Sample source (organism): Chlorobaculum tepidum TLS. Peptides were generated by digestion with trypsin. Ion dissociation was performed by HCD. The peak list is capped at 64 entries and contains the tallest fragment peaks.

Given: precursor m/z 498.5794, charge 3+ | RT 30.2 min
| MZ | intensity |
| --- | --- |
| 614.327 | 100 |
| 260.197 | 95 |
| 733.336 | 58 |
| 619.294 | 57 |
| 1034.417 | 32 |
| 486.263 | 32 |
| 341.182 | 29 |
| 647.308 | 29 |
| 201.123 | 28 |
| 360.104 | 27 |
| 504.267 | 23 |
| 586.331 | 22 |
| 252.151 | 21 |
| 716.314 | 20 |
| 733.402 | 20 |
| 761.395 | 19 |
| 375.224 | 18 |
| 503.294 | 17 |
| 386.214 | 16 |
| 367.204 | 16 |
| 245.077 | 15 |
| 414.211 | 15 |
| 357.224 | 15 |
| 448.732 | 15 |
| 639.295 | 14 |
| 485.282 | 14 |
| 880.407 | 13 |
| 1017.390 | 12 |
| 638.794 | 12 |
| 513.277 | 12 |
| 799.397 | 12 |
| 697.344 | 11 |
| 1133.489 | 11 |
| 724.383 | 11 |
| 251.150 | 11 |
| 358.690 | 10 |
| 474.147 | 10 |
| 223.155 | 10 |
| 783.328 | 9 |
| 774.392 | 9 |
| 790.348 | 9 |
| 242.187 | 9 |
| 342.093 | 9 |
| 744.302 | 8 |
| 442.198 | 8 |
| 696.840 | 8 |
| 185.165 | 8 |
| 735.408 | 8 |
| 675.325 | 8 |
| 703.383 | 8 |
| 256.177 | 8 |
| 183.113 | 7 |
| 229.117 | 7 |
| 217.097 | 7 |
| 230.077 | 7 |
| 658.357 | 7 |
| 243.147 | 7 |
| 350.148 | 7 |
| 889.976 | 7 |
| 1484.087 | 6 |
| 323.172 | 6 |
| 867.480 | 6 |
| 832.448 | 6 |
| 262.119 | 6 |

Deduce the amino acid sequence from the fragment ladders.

Precursor m/z 498.5794, charge 3+, neutral mass 1492.716 Da.

y series from the C-terminal end, starting value H2O + H+ (19.018):
y2 260.197: +241.179 = a gap that fits K + L/I (order open)
y3 375.224: +115.027 = D
y4 504.267: +129.043 = E
y5 619.294: +115.027 = D
y6 733.336: +114.042 = N
y7 880.407: +147.071 = F
What remains between the final y ion and the whole peptide (MH+)? 613.32 = a gap, left open

The b ions, taken from the N-terminus, build up from a proton (1.007):
b2 201.123: +200.116 = a gap that fits L/I + S, or T + V (order open)
b3 357.224: +156.101 = R
b4 486.263: +129.039 = E
b5 614.327: +128.064 = Q
b6 761.395: +147.068 = F

So far the sequence reads [200.116 Da]REQFNDED[241.179 Da], with masses in place of the unread parts.

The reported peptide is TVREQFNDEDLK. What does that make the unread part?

TV weighs 200.116, for the gap of 200.116.
LK weighs 241.179, for the gap of 241.179.
The peptide's calculated mass is 1492.716 Da.

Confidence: confident, 99%
Fragment annotation: y2 (260.197), y3 (375.224), y4 (504.267), y5 (619.294), y6 (733.336), y7 (880.407), y10++ (647.308), y11++ (696.840), b2 (201.123), b3 (357.224), b4 (486.263), b5 (614.327), b6 (761.395), y2-H2O (242.187), y6-NH3 (716.314), y10-NH3++ (638.794), b2-H2O (183.113), a5 (586.331), a6 (733.402), int(DL) (229.117), int(ND) (230.077), int(DE) (245.077), int(VR) (256.177), int(FN) (262.119), int(DED-H2O) (342.093), int(DED) (360.104), int(REQ) (414.211), int(NDED) (474.147), int(VREQ) (513.277), y10-NH3++ isotope (639.295), y11++ isotope (697.344)